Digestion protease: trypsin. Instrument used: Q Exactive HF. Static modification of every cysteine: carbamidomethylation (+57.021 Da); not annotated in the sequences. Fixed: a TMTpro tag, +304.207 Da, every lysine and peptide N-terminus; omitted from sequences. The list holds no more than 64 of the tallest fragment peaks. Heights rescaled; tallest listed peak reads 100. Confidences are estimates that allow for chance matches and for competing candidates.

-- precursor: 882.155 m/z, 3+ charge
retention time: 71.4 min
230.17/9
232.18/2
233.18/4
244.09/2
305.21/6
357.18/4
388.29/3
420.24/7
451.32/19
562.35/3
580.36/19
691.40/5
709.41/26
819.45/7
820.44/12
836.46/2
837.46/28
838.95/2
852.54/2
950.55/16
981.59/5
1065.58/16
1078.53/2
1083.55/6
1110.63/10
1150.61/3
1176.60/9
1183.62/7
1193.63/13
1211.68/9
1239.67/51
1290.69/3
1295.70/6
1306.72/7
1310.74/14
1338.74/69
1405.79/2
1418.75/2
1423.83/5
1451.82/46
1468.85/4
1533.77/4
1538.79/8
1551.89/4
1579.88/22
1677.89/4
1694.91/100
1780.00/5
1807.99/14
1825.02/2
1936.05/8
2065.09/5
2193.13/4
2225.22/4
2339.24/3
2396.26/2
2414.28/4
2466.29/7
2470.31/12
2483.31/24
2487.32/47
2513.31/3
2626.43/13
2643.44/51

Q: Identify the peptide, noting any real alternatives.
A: DKEEEVIQDIQEEK
Probability correct: 99%

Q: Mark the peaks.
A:
  244.09 int. QD
  305.21 whole tag
  357.18 int. IQD
  420.24 b1
  451.32 y1
  562.35 y2-H2O
  580.36 y2
  691.40 y3-H2O
  709.41 y3
  819.45 y4-H2O
  820.44 y4-NH3
  837.46 y4
  838.95 b9-H2O 2+
  852.54 b2
  950.55 y5
  981.59 b3
  1065.58 y6
  1110.63 b4
  1176.60 y7-NH3
  1193.63 y7
  1211.68 a5
  1239.67 b5
  1306.72 y8
  1310.74 a6
  1338.74 b6
  1405.79 y9
  1423.83 a7
  1451.82 b7
  1551.89 a8
  1579.88 b8
  1677.89 b9-NH3
  1694.91 b9
  1780.00 a10
  1807.99 b10
  1936.05 b11
  2065.09 b12
  2225.22 y13